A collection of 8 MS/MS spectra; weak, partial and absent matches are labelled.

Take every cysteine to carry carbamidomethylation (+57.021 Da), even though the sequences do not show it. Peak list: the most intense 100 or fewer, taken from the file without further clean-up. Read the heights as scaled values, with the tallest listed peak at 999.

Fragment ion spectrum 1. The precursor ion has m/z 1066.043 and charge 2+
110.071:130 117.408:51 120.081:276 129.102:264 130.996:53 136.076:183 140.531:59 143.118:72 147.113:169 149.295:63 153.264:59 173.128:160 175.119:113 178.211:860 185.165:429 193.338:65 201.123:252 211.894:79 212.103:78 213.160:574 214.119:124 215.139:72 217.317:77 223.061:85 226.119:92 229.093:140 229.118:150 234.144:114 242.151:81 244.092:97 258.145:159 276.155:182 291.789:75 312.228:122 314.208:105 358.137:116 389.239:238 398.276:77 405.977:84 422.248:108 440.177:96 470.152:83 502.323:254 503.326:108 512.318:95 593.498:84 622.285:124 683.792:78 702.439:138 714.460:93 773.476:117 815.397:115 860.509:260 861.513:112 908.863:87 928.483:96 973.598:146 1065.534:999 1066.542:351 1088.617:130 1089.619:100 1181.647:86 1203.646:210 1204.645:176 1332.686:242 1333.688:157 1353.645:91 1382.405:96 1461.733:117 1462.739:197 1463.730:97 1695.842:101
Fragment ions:
y1: 147.113
y2: 276.155
y3: 389.239
y4: 502.323
y6: 702.439
y7: 773.476
y8: 860.509
y9: 973.598
y10: 1088.617
y11: 1203.646
y12: 1332.686
y13: 1461.733
b2: 213.160
b3: 312.228
y1-H2O: 129.102
y2-H2O: 258.145
a2: 185.165
precursor 2+: 1065.534
int SII: 314.208
int NNE: 358.137
y4 M+1: 503.326
y8 M+1: 861.513
y10 M+1: 1089.619
y11 M+1: 1204.645
y12 M+1: 1333.688
y13 M+1: 1462.739
y13 M+2: 1463.730
Top hit: VIVNNEEEDDISASIIIEK selected as M+1 (0.55); VIVN[Deamidated]NEEEDDISASIIIEK (0.20); VIVNN[Deamidated]EEEDDISASIIIEK (0.15)

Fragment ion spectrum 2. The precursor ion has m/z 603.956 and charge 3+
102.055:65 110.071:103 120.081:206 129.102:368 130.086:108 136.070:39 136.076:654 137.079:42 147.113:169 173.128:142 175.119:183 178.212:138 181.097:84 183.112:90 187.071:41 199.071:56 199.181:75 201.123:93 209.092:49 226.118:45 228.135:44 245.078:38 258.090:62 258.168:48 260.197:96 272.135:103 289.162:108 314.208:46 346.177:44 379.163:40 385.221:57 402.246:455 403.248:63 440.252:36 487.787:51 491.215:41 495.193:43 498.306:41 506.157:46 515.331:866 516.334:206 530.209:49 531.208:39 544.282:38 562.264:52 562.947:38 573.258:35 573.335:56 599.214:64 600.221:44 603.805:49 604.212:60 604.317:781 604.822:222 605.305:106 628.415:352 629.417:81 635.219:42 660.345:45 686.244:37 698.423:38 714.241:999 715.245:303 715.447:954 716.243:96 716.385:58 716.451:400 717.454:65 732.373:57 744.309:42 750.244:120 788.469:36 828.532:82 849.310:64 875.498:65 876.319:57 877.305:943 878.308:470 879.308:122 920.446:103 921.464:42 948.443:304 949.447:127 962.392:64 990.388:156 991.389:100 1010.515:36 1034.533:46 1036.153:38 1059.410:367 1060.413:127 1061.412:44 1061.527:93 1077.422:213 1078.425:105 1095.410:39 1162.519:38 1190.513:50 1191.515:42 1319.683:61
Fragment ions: -
Top hit: none found

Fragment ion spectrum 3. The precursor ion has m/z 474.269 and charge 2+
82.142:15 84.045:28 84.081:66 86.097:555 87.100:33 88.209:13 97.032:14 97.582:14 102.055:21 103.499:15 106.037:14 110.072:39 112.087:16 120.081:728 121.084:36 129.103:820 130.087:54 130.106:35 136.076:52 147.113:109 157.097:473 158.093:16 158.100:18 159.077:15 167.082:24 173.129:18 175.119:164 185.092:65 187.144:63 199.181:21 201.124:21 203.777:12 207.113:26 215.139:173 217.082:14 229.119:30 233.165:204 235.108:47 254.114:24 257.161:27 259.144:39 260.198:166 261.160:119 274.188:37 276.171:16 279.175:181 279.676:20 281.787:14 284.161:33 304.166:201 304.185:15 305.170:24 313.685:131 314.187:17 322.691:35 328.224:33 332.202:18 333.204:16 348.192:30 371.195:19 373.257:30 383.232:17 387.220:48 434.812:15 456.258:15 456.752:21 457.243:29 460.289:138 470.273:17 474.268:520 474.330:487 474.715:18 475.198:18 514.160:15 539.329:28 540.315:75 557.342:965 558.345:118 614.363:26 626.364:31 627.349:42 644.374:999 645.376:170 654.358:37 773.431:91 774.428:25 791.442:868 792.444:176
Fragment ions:
y1: 175.119
y5: 644.374
y5 2+: 322.691
y6: 791.442
y1-NH3: 158.093
y5-NH3: 627.349
y5-H2O 2+: 313.685
y6-H2O: 773.431
y6-H2O 2+: 387.220
int QIE: 371.195
E-H2O immonium: 84.045
L/I immonium: 86.097
E immonium: 102.055
R-NH3 immonium: 112.087
F immonium: 120.081
L/I immonium M+1: 87.100
F immonium M+1: 121.084
y5-H2O 2+ M+1: 314.187
y5 M+1: 645.376
y6-H2O M+1: 774.428
y6 M+1: 792.444
Top hit: [Acetyl]-LFVQIER selected as M+1 (0.90)

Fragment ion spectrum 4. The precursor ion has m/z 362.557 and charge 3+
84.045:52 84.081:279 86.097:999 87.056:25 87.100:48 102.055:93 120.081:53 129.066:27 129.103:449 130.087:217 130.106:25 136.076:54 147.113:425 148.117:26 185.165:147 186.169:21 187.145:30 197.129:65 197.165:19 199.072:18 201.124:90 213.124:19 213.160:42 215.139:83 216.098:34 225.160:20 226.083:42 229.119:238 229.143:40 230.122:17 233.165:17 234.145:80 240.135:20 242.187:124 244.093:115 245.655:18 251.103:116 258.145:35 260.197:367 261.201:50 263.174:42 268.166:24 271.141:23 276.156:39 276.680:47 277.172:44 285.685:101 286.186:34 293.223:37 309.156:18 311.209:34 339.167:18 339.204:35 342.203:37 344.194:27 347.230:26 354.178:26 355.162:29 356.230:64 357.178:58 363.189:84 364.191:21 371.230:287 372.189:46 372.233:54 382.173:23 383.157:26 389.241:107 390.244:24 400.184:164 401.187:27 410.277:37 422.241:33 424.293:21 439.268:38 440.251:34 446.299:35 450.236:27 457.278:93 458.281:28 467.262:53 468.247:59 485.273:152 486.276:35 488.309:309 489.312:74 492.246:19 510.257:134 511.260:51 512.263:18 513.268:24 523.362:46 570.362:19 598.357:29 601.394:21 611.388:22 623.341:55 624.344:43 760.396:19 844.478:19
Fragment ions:
y1: 147.113
y2: 260.197
y3 2+: 187.145
y4: 488.309
y5: 601.394
y8: 844.478
b2: 242.187
b5: 485.273
b6: 598.357
y1-H2O: 129.103
y1-NH3: 130.087
b2-NH3: 225.160
b3-H2O: 339.204
b5-H2O: 467.262
b5-NH3: 468.247
a5: 457.278
a6: 570.362
int N[Deamidated]GA: 244.093
int LN[Deamidated]L: 342.203
int LN[Deamidated]GA: 357.178
K-NH3 immonium: 84.081
L/I immonium: 86.097
L/I immonium M+1: 87.100
y1-H2O M+1: 130.106
y1 M+1: 148.117
y2 M+1: 261.201
a5 M+1: 458.281
b5 M+1: 486.276
y4 M+1: 489.312
Top hit: KLN[Deamidated]GALN[Deamidated]LLK (0.99)

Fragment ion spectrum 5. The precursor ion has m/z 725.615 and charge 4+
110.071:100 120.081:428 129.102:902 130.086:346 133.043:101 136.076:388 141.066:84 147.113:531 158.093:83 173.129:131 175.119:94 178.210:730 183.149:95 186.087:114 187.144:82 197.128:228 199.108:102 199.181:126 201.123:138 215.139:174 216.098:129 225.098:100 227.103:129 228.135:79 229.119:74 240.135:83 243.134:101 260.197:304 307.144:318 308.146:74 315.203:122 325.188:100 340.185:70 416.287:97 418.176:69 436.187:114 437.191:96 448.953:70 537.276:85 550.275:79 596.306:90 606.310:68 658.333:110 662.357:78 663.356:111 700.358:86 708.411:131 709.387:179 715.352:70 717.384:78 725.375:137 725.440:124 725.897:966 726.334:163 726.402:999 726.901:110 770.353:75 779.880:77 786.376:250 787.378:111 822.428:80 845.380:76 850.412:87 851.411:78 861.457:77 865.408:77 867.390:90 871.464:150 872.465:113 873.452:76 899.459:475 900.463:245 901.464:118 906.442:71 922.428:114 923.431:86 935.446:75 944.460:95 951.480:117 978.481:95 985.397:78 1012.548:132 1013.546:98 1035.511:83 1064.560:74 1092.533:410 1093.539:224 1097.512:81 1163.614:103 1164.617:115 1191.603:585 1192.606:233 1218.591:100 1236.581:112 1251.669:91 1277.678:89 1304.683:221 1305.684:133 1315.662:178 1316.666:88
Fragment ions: -
Top hit: not identified

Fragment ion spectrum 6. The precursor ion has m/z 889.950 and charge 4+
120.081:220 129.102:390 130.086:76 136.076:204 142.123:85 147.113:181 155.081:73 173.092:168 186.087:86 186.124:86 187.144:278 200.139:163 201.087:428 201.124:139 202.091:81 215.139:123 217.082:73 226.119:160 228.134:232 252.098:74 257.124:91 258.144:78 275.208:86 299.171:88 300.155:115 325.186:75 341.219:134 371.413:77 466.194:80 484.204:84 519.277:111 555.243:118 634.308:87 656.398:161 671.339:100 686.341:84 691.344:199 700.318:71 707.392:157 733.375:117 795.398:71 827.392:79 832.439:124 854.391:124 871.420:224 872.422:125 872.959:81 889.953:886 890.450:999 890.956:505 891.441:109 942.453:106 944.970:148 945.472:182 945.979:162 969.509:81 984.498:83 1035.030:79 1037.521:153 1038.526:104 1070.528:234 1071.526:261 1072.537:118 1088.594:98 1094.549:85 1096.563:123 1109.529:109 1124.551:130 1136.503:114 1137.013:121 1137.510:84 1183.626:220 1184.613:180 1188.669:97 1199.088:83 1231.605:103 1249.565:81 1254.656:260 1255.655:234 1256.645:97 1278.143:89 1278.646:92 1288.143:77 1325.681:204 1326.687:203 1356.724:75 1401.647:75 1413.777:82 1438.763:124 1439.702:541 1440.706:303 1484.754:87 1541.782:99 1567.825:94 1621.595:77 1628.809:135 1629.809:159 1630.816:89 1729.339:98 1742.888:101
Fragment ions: -
Top hit: no peptide assigned

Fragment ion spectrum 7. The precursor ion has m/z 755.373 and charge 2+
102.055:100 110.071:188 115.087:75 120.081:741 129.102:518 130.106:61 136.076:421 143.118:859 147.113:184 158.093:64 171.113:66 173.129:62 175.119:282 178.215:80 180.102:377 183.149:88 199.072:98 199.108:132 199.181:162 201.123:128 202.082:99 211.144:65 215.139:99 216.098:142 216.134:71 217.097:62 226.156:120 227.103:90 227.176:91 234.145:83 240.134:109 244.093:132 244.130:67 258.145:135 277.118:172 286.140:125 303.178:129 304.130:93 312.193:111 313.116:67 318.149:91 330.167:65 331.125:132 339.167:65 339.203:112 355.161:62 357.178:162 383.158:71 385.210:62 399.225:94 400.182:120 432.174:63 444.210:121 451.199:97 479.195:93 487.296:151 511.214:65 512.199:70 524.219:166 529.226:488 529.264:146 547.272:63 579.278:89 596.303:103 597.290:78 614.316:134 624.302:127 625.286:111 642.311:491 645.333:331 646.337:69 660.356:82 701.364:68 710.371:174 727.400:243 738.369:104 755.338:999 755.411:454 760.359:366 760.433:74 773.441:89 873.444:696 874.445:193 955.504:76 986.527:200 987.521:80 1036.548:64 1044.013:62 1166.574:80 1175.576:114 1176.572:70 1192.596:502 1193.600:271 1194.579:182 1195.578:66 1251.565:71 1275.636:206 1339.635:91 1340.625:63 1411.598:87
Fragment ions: -
Top hit: no reliable match

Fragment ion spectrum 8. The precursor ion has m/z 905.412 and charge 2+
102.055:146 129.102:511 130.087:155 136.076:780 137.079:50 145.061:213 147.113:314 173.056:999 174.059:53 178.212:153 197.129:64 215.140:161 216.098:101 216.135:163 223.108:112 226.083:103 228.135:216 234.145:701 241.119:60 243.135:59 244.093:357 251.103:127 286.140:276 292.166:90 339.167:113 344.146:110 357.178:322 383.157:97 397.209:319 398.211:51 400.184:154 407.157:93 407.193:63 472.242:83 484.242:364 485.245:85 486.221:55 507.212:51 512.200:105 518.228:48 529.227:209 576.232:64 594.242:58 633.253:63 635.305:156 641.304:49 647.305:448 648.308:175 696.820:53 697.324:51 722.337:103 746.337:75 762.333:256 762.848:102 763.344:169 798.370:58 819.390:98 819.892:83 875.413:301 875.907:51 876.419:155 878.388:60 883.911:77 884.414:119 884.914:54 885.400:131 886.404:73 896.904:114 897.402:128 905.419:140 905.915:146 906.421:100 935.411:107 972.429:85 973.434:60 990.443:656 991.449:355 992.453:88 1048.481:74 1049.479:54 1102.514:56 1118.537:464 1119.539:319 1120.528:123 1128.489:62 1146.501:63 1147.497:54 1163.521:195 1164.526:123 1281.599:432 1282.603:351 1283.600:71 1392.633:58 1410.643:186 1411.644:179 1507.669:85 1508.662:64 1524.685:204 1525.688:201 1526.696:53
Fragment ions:
y1: 147.113
y2: 234.145
y3: 397.209
y4: 484.242
y5: 647.305
y6: 762.333
y7: 875.413
y8: 990.443
y9: 1118.537
y10: 1281.599
y10 2+: 641.304
y11: 1410.643
b7: 935.411
b8: 1048.481
b9: 1163.521
y1-H2O: 129.102
y1-NH3: 130.087
y2-H2O: 216.135
y8-H2O: 972.429
y11-H2O: 1392.633
y11-H2O 2+: 696.820
y12-H2O: 1507.669
b9-NH3: 1146.501
precursor-NH3 2+: 896.904
precursor 2+: 905.419
int YS-CO: 223.108
int YS: 251.103
int YK: 292.166
int DLD: 344.146
int YKD: 407.193
int KDLD: 472.242
int DLDY: 507.212
E immonium: 102.055
Y immonium: 136.076
Y immonium M+1: 137.079
y3 M+1: 398.211
y4 M+1: 485.245
y5 M+1: 648.308
y11-H2O 2+ M+1: 697.324
y6 M+1: 763.344
y7 M+1: 876.419
precursor-NH3 2+ M+1: 897.402
precursor 2+ M+1: 905.915
precursor 2+ M+2: 906.421
y8-H2O M+1: 973.434
y8 M+1: 991.449
y8 M+2: 992.453
b8 M+1: 1049.479
y9 M+1: 1119.539
y9 M+2: 1120.528
b9-NH3 M+1: 1147.497
b9 M+1: 1164.526
y10 M+1: 1282.603
y10 M+2: 1283.600
y11 M+1: 1411.644
y12-H2O M+1: 1508.662
Top hit: [Acetyl]-EIN[Deamidated]EYKDLDYSYSK (0.90)

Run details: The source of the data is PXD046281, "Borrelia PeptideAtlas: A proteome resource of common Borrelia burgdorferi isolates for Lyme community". This sample is of Borreliella burgdorferi origin. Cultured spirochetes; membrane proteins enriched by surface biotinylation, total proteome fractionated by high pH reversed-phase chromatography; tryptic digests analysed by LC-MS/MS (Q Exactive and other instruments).